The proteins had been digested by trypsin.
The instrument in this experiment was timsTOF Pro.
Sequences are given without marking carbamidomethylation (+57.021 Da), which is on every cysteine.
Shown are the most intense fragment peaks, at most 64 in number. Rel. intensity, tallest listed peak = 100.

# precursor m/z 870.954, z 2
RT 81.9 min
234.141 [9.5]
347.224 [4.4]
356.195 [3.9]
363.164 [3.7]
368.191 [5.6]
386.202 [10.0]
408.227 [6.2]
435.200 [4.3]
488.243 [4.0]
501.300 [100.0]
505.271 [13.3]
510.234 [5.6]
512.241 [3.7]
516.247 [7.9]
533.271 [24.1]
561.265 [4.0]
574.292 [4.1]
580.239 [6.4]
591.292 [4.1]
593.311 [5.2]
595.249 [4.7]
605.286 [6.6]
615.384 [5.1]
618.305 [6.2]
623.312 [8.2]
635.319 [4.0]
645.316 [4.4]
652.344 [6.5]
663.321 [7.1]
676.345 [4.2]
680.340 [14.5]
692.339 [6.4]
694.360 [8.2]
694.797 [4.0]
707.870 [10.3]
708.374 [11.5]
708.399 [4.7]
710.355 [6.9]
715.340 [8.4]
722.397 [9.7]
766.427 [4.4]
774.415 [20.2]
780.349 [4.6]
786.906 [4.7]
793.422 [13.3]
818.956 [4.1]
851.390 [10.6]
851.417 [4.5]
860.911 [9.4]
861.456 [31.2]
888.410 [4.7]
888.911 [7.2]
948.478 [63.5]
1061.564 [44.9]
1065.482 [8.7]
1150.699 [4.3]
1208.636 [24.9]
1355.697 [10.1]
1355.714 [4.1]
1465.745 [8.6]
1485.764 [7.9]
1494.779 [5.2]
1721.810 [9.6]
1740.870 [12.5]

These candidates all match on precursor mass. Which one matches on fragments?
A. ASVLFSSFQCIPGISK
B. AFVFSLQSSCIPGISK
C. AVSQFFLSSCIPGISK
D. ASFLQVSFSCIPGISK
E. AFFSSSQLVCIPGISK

Option C, AVSQFFLSSCIPGISK. Compare the matched b and y ions: 4 for A, 7 for B, 13 for C, 5 for D and 4 for E.

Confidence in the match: confident, 99%
Fragment annotation: y2 (234.141); y3 (347.224); y5 (501.300); y7 (774.415); y8 (861.456); y9 (948.478); y10 (1061.564); y11 (1208.636); y12 (1355.697); b4 (386.202); b5 (533.271); b6 (680.340); b7 (793.422); y13-H2O (1465.745); b4-H2O (368.191); b5-NH3 (516.247); a6 (652.344); internal SQF (363.164); internal FFL (408.227); internal SQFF (510.234)